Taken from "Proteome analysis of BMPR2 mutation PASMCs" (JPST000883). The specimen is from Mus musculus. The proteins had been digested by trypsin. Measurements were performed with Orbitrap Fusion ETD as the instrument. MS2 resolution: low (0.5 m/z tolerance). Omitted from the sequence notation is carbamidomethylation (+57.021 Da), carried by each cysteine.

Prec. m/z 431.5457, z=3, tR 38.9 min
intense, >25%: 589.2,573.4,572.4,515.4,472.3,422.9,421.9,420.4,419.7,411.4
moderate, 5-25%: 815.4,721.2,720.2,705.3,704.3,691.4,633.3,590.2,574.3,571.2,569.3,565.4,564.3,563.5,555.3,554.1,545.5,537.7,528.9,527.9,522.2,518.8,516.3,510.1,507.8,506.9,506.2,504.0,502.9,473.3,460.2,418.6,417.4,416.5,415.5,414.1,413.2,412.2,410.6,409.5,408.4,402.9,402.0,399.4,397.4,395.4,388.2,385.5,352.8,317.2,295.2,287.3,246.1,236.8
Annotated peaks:
246.1 y2
472.3 y4
236.8 y4++
287.3 y5++
704.3 y6
352.8 y6++
417.4 y7++
460.2 b4
589.2 b5
295.2 b5++
720.2 b6
411.4 b7++
815.4 y7-H2O
572.4 y10-H2O++
571.2 b5-H2O
515.4 b9-H2O++ or y9-H2O++
473.3 y4 iso1
590.2 b5 iso1
705.3 y6 iso1
721.2 b6 iso1
Peptide call: MNTLEMTPEVK
P(correct): 99%
Other candidates: none
Modified residues: none
Formula: C54H93N13O19S2
Precursor mass error: +0.0 ppm
Share of listed intensity explained: 41%
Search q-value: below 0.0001
Protein match: Heme oxygenase 1 (Hmox1, P14901)
Organism: Mus musculus
Order not shown by the fragments: M1-L4, P8-E9, V10-K11